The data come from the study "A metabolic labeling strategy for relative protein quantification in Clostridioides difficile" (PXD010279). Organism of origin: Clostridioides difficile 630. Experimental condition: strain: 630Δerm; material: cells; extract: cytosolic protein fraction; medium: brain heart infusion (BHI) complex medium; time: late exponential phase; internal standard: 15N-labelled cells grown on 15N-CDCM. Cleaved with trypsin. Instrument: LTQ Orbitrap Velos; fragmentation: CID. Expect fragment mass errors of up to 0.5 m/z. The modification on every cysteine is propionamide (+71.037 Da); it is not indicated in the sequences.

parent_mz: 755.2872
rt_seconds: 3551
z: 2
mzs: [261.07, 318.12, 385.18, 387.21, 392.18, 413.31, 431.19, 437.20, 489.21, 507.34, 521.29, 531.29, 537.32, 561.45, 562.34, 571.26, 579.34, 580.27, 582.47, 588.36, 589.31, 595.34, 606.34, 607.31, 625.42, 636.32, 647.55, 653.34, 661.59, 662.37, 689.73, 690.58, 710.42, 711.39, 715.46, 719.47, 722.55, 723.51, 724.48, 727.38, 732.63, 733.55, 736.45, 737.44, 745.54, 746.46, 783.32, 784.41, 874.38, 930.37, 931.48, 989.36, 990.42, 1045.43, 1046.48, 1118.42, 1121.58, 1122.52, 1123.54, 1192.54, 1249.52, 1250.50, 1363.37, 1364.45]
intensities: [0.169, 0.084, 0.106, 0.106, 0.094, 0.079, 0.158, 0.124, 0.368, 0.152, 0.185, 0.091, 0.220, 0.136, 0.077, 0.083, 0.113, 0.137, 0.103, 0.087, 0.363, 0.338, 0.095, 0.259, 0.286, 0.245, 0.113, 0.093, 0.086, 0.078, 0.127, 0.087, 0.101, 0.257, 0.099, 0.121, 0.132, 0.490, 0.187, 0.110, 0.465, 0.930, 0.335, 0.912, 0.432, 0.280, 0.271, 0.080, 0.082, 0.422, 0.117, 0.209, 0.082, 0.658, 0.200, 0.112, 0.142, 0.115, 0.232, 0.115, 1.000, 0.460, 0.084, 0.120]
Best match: MEGFDM[+15.9949]FDEMNK
Chance of being right: 0.99
Modified residues: oxidation on M6 | Molecular formula: C63H92N14O23S3 | Bonds covered: 10 of 11 | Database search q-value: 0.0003 | Source protein: Protein translocase subunit SecA 1 (secA1, Q18CN0) | Position in protein: 810-821
Marked peaks: 392.18 [y3] | 521.29 [y4] | 636.32 [y5] | 783.32 [y6] | 930.37 [y7] | 1045.43 [y8] | 1192.54 [y9] | 1249.52 [y10] | 625.42 [y10 2+] | 689.73 [y11 2+] | 318.12 [b3] | 580.27 [b5] | 727.38 [b6] | 874.38 [b7] | 989.36 [b8] | 1118.42 [b9] | 1363.37 [b11] | 437.20 [a4] | 261.07 [b2 or y2] | 784.41 [y6 isotope] | 931.48 [y7 isotope] | 990.42 [b8 isotope] | 1046.48 [y8 isotope] | 1250.50 [y10 isotope]